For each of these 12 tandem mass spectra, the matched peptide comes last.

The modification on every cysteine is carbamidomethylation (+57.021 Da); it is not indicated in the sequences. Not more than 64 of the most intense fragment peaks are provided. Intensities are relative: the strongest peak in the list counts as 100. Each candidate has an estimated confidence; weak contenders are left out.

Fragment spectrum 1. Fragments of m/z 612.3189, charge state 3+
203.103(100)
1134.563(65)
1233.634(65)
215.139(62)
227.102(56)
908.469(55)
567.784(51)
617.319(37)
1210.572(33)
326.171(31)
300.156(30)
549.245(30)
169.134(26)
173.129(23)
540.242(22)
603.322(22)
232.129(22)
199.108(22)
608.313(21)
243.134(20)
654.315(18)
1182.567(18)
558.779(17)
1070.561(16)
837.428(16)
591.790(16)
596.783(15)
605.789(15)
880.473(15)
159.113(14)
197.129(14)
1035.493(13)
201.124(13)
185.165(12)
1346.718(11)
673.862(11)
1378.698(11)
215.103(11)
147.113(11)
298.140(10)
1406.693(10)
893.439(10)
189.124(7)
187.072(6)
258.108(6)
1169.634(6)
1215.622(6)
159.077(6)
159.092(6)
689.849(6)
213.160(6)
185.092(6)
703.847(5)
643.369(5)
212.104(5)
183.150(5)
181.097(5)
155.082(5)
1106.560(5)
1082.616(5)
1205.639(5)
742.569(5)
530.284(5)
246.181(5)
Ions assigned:
1134.563: b10+
1233.634: b11+
908.469: b8+
567.784: b10++
617.319: b11++
326.171: PEV internal
300.156: LEG internal
232.129: y2+
608.313: b11-H2O++
558.779: b10-H2O++
1070.561: b10-CH4SO+
837.428: b7+
880.473: a8+
1346.718: b12+
673.862: b12++
215.103: y2-NH3+
298.140: APE internal
258.108: EGA internal
1169.634: b11-CH4SO+
1215.622: b11-H2O+
1205.639: a11+
Suggested sequence: VGTIRYM[Oxidation]APEVLEGAVN, good, 90%
Modified residues: oxidation on M7
Calculated mass: 1833.9295 Da
Share of listed intensity explained: 42%
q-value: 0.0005

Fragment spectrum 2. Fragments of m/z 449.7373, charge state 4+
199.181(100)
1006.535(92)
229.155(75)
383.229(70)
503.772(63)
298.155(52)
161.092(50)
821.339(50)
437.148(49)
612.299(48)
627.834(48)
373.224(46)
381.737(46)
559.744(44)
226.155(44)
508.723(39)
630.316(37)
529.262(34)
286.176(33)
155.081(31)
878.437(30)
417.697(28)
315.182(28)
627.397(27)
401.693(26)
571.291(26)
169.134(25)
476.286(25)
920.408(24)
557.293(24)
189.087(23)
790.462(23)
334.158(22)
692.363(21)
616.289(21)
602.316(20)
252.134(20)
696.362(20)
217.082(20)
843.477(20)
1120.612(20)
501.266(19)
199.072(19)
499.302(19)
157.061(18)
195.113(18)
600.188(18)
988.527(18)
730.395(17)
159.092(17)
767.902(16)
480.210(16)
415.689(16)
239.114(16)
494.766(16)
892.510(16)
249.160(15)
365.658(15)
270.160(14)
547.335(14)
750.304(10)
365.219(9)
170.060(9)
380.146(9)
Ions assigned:
1006.535: b8+
503.772: b8++
298.155: b2-NH3+
161.092: y2+
529.262: PKSSE internal
315.182: b2+
627.397: b5+
476.286: KALY internal
790.462: b6+
499.302: WKAL internal
988.527: b8-H2O+
159.092: imm. W
767.902: b13++
494.766: b8-H2O++
380.146: YTD internal
Suggested sequence: KWKALYTDPKSSETAA, good, 90%
Modified residues: none
Calculated mass: 1794.9152 Da
Share of listed intensity explained: 26%
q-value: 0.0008

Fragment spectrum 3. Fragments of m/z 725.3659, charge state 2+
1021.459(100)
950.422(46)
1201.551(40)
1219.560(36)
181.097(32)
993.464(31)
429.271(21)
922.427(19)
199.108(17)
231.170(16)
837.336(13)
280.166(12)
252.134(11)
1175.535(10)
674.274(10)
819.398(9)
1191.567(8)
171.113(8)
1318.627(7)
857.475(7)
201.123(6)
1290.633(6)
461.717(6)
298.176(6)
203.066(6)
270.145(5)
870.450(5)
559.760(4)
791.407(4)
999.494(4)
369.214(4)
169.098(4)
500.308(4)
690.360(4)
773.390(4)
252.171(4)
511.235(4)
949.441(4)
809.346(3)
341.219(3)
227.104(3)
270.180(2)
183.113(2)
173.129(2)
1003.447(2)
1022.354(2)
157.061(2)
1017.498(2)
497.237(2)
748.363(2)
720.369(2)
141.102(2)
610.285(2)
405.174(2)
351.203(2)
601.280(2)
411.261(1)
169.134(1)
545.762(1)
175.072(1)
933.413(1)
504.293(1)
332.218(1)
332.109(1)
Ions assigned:
1021.459: b9+
950.422: b8+
1201.551: b11-H2O+
1219.560: b11+
181.097: PT-H2O internal
993.464: a9+
429.271: y4+
922.427: a8+
199.108: PT internal
231.170: y2+
837.336: b7+
280.166: PTV-H2O internal
252.134: APT-H2O internal
674.274: b6+
1191.567: a11+
171.113: PT-CO internal
1318.627: b12+
201.123: TV internal
1290.633: a12+
298.176: PTV internal
203.066: b2+
270.145: APT internal
559.760: b10++
369.214: APTV internal
169.098: AP internal
500.308: y5+
511.235: b9++
809.346: a7+
183.113: TV-H2O internal
173.129: TV-CO internal
1003.447: b9-H2O+
141.102: AP-CO internal
610.285: b11++
601.280: b11-H2O++
411.261: y4-H2O+
175.072: a2+
504.293: RYIA internal
332.218: y3+
332.109: b3+
Suggested sequence: SDEGERYIAPTVL, firm, 99%
Modified residues: none
Calculated mass: 1448.7147 Da
Share of listed intensity explained: 85%
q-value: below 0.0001

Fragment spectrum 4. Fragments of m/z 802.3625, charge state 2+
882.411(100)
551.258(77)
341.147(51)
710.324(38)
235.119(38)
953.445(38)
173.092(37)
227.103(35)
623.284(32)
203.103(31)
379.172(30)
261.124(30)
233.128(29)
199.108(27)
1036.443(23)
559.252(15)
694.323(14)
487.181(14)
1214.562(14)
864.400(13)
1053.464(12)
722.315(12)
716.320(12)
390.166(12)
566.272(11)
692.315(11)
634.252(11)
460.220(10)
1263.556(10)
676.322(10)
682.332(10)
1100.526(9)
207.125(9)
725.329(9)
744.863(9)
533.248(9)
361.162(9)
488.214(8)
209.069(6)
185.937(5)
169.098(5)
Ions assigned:
882.411: y9+
551.258: y6+
341.147: PEN internal
235.119: PH internal
953.445: y10+
173.092: y2+
227.103: PE internal
379.172: PHGS internal
261.124: b2+
233.128: a2+
199.108: PE-CO internal
1036.443: b9-NH3+
559.252: PENFA internal
694.323: a6+
487.181: b4-NH3+
1214.562: y12+
864.400: y9-H2O+
1053.464: b9+
722.315: b6+
716.320: b13++
390.166: b3+
566.272: PSFPH internal
634.252: b5-NH3+
1100.526: y11+
207.125: PH-CO internal
533.248: y6-H2O+
488.214: PENF internal
169.098: AP internal
Suggested sequence: YPENFAPSFPHGSPG, firm, 99%
Modified residues: none
Calculated mass: 1602.7103 Da
Share of listed intensity explained: 78%
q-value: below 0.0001

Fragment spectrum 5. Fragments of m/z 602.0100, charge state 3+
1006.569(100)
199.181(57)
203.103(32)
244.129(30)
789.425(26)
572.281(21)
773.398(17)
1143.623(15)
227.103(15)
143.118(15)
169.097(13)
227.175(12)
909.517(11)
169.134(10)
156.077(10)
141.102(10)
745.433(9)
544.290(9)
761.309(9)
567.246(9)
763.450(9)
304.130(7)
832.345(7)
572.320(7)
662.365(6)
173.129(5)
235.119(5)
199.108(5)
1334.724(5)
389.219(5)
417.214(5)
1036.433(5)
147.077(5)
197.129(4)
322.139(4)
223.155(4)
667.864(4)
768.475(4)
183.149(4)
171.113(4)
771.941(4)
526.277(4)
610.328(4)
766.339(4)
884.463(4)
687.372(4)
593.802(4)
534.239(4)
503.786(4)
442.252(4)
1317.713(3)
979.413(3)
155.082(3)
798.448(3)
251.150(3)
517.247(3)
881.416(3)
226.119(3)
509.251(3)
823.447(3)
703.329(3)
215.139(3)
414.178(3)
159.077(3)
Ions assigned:
1006.569: y10+
199.181: a2+
244.129: y3+
789.425: y15++
1143.623: y11+
169.097: PA internal
227.175: b2+
909.517: y9+
141.102: PA-CO internal
304.130: YGT-H2O internal
572.320: y11++
235.119: HP internal
199.108: PT internal
147.077: y2+
197.129: TI-H2O internal
322.139: YGT internal
223.155: IH-CO internal
171.113: PT-CO internal
771.941: b14-H2O++
503.786: y10++
798.448: b7+
251.150: IH internal
226.119: y3-H2O+
215.139: TI internal
159.077: GT internal
Suggested sequence: IIYGTIHPPRPTITPAG, good, 90%
Modified residues: none
Calculated mass: 1803.0043 Da
Share of listed intensity explained: 56%
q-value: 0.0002

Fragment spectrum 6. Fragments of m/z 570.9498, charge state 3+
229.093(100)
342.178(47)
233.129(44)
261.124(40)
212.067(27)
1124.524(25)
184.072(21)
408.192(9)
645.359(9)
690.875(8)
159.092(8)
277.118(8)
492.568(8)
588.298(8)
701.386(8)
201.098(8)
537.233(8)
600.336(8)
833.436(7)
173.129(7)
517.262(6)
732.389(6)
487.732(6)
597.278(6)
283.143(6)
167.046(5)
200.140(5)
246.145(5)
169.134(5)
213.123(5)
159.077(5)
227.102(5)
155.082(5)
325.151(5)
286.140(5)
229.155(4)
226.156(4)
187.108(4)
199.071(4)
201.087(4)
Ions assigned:
229.093: b2+
342.178: b3+
233.129: PY-CO internal
261.124: PY internal
212.067: b2-NH3+
408.192: PYF internal
645.359: y6+
277.118: FE internal
201.098: a2+
537.233: PYFE internal
833.436: y8+
732.389: y7+
200.140: AK internal
246.145: y2+
159.077: SA internal
325.151: b3-NH3+
201.087: EA internal
Suggested sequence: NNIPYFETSAKEAIN, good, 90%
Modified residues: none
Calculated mass: 1709.8261 Da
Share of listed intensity explained: 66%
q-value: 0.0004

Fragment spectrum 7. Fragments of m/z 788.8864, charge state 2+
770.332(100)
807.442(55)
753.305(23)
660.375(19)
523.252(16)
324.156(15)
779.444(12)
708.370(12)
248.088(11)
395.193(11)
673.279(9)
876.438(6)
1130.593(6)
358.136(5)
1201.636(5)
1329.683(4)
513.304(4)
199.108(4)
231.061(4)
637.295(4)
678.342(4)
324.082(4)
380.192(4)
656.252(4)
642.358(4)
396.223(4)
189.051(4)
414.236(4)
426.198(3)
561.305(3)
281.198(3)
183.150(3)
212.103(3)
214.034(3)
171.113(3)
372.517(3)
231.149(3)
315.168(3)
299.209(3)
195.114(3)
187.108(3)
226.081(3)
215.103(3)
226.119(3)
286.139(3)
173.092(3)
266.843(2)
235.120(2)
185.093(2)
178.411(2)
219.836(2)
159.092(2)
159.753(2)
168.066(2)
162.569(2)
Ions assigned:
770.332: y7+
807.442: b7+
753.305: y7-NH3+
660.375: b6+
523.252: PPEAQ internal
324.156: PPE internal
779.444: a7+
248.088: y2+
395.193: PPEA internal
673.279: y6+
1130.593: b10+
358.136: y3-H2O+
1201.636: b11+
1329.683: b12+
513.304: b5+
231.061: y2-NH3+
637.295: PPEAQN internal
656.252: y6-NH3+
642.358: b6-H2O+
396.223: b4-H2O+
414.236: b4+
426.198: PEAQ internal
281.198: b3-H2O+
171.113: AV internal
299.209: b3+
195.114: PP internal
187.108: VD-CO internal
215.103: VD internal
286.139: AVD internal
Suggested sequence: KAVDVFFPPEAQND, firm, 99%
Modified residues: none
Calculated mass: 1575.7569 Da
Share of listed intensity explained: 80%
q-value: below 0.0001

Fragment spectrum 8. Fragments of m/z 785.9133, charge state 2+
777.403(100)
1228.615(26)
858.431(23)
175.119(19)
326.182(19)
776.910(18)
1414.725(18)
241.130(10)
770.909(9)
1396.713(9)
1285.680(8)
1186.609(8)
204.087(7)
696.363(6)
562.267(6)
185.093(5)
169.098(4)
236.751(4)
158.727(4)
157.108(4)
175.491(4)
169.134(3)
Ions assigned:
777.403: p-NH3++
1228.615: b12+
858.431: b8+
175.119: y1+
326.182: y3-NH3+
776.910: p-H2O++
1414.725: y14+
1396.713: b14+
1285.680: y13+
1186.609: y12+
696.363: y7-NH3+
185.093: PS internal
169.098: AP internal
157.108: y1-H2O+
Suggested sequence: REVSSVEAPSVSPAR, good, 90%
Modified residues: none
Calculated mass: 1569.8111 Da
Share of listed intensity explained: 85%
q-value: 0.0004

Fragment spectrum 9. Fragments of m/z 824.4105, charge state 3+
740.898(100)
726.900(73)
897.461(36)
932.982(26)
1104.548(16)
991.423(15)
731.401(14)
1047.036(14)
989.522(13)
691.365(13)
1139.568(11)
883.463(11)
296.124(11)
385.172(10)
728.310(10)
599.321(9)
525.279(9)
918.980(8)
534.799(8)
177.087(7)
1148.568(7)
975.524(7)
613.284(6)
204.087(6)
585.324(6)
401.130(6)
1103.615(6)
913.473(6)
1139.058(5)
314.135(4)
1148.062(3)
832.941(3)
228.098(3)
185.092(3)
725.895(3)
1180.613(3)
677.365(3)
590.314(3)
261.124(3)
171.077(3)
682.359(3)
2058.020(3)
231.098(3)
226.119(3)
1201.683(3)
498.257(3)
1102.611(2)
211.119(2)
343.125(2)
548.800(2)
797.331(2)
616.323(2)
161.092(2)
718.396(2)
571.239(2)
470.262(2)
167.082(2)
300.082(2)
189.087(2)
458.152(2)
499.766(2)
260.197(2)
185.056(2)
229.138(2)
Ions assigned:
740.898: b14++
897.461: b17++
932.982: b18++
1104.548: b21++
991.423: y10+
1047.036: b20++
989.522: b19++
691.365: b13++
1139.568: b22-H2O++ isotope
296.124: PSE-H2O internal
385.172: PSEA internal
599.321: b11++
525.279: b5+
177.087: y2+
1148.568: b22++ isotope
613.284: PSEALD internal
1139.058: b22-H2O++
314.135: PSE internal
1148.062: b22++
832.941: b16++
185.092: PS internal
1180.613: b11-NH3+
590.314: b11-H2O++
171.077: ST-H2O internal
682.359: b13-H2O++
231.098: ET internal
498.257: PSEAL internal
211.119: b2-NH3+
548.800: b10++
161.092: ST-CO internal
167.082: PS-H2O internal
189.087: ST internal
Suggested sequence: ARAPETRSQVTPSVPSEALDDSTG, good, 90%
Modified residues: none
Calculated mass: 2470.1936 Da
Share of listed intensity explained: 63%
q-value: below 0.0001

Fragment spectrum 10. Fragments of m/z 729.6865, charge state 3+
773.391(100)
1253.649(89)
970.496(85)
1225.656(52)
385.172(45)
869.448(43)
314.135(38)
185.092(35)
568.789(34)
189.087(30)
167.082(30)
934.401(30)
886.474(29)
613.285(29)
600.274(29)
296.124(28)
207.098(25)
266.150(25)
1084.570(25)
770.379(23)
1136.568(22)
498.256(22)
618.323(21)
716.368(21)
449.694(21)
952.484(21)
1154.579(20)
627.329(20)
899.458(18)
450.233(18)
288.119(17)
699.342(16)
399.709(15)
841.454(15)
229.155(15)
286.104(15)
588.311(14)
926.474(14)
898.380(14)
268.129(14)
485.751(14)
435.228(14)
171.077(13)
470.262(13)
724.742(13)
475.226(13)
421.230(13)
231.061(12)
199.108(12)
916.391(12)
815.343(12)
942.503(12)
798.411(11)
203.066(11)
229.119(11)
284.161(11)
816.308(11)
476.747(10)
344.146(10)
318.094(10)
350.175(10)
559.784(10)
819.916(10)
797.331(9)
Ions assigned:
1253.649: b12+
970.496: b9+
1225.656: a12+
385.172: PSEA internal
869.448: b8+
314.135: PSE internal
568.789: b11-H2O++
189.087: y2-H2O+
934.401: y9+
613.285: PSEALD internal
296.124: PSE-H2O internal
207.098: y2+
266.150: PSV-H2O internal
770.379: b7+
1136.568: b11-H2O+
498.256: PSEAL internal
618.323: b12-H2O++
952.484: b9-H2O+
1154.579: b11+
627.329: b12++
288.119: SEA internal
699.342: PETRSQ internal
841.454: a8+
485.751: b9++
435.228: b8++
916.391: y9-H2O+
942.503: a9+
284.161: PSV internal
476.747: b9-H2O++
344.146: LDD internal
318.094: DDS internal
Suggested sequence: APETRSQVTPSVPSEALDDST, good, 90%
Modified residues: none
Calculated mass: 2186.0339 Da
Share of listed intensity explained: 58%
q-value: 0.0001

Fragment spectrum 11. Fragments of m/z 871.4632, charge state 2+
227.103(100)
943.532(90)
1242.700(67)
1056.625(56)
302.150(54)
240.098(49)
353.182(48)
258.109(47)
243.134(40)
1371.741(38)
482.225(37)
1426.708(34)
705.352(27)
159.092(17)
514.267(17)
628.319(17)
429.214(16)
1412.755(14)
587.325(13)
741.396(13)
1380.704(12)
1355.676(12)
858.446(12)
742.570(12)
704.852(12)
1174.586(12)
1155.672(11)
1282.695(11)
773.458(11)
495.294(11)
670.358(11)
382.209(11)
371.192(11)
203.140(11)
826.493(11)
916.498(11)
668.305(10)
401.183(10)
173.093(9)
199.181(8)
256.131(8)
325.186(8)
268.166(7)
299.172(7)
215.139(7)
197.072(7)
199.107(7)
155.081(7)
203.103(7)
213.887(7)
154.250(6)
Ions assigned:
943.532: y9+
1242.700: y11+
1056.625: y10+
240.098: b2-H2O+
353.182: b3-H2O+
258.109: b2+
243.134: LE internal
1371.741: y12+
482.225: b4-H2O+
1426.708: b12+
705.352: b12-NH3++
159.092: imm. W
429.214: LEW internal
1355.676: b11+
704.852: b12-H2O++
371.192: b3+
203.140: y2+
668.305: b5-H2O+
299.172: NAL internal
215.139: LE-CO internal
Suggested sequence: EQLEWLSQRANALLA, firm, 99%
Modified residues: none
Calculated mass: 1740.9159 Da
Share of listed intensity explained: 58%
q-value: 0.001

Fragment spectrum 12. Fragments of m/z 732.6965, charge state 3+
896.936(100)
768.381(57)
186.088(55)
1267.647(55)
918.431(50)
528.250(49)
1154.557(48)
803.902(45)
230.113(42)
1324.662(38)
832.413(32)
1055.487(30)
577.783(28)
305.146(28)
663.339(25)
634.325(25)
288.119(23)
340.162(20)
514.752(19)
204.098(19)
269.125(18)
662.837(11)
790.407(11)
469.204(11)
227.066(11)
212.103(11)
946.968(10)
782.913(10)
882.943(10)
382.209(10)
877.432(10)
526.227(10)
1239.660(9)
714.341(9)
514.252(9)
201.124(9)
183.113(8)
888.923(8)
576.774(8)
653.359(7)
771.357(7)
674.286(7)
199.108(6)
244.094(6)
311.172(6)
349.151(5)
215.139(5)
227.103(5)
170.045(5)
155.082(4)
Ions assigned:
896.936: b17++
768.381: b14++
186.088: y2-H2O+
1267.647: b11+
918.431: b8+
528.250: b9++
1154.557: b10+
803.902: b15++
230.113: TQ internal
1324.662: b12+
832.413: b16++
1055.487: b9+
577.783: b10++
305.146: y3+
634.325: b11++
288.119: y3-NH3+
340.162: GPNA internal
204.098: y2+
269.125: GPN internal
662.837: b12++
469.204: PNAGE internal
212.103: PN internal
382.209: LGPN internal
714.341: b6+
201.124: VT internal
183.113: VT-H2O internal
771.357: b7+
155.082: GP internal
Suggested sequence: DDERVVGFHVLGPNAGEVTQG, firm, 99%
Modified residues: none
Calculated mass: 2195.0607 Da
Share of listed intensity explained: 81%
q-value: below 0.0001

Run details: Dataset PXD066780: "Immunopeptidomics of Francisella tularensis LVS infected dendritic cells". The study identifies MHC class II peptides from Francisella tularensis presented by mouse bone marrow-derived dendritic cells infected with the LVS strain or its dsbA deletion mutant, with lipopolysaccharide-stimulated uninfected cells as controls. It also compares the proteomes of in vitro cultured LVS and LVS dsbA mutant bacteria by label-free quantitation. Undigested sample; no protease applied. Mass spectrometer used: Q Exactive.